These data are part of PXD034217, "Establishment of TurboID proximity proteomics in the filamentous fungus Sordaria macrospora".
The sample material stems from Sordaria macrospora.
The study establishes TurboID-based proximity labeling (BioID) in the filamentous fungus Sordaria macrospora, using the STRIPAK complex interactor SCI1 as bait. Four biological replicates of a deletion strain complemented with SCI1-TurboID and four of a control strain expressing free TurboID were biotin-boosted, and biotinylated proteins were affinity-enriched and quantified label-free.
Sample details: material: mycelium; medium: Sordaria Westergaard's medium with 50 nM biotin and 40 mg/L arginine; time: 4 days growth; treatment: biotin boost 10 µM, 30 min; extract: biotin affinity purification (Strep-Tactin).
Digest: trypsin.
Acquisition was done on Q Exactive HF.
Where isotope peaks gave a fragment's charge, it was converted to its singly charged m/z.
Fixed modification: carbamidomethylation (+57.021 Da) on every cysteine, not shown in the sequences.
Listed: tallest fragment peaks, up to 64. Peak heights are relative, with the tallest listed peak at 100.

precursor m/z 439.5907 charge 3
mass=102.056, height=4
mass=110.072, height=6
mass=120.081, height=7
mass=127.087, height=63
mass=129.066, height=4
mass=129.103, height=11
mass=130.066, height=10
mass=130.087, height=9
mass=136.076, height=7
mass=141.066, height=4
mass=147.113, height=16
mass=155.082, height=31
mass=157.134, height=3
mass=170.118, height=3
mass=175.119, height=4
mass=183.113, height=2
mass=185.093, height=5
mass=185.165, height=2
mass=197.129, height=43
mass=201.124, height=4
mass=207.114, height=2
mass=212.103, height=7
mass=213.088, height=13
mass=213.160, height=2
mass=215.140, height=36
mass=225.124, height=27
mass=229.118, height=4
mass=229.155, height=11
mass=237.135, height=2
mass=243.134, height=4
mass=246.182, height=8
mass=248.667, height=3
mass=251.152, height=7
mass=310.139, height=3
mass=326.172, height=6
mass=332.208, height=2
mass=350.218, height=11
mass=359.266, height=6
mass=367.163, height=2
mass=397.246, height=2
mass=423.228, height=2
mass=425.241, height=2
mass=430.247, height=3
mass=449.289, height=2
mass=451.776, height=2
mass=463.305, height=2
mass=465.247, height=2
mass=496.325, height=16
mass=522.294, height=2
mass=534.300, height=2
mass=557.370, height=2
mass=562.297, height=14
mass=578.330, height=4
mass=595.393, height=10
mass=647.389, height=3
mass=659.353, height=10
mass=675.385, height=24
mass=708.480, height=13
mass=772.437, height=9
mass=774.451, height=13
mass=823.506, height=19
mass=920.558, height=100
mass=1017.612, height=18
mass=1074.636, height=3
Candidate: ELGPPDLVHLVK (99%)
Modified residues: none; Calculated mass: 1315.7500 Da; Matched intensity: 80%; Cleavages seen: 10 of 11; Protein's organism: Sordaria macrospora; Observed mass: 1315.750 Da
What each peak is:
- y8, 920.558
- int(GP-CO), 127.087
- a2, 215.140
- int(GP), 155.082
- b2-H2O, 225.124
- int(PDLVHL), 675.385
- y7, 823.506
- y9, 1017.612
- y1, 147.113
- y4, 496.325
- int(PDLVH), 562.297
- int(PD), 213.088
- y6, 708.480
- y1-H2O, 129.103
- y2-NH3, 229.155
- int(LVH), 350.218
- y5, 595.393
- int(PPDLVH), 659.353
- y1-NH3, 130.087
- y2, 246.182
- int(HL), 251.152
- int(PDL), 326.172
- imm(H), 110.072
- y3, 359.266
- int(PD-CO), 185.093
- a1, 102.056
- int(DL-CO), 201.124
- b2, 243.134
- int(DL), 229.118
- y10, 1074.636
- int(PPD), 310.139
- y4++, 248.667
- int(GPPD), 367.163
- int(PPDLV), 522.294
- int(LV-CO), 185.165
- int(DLVH), 465.247
- y8-H2O++, 451.776
- int(LVHL), 463.305
- int(LV), 213.160
- int(PDLV), 425.241
- int(VHLV), 449.289
- int(VH), 237.135
- int(PPDL), 423.228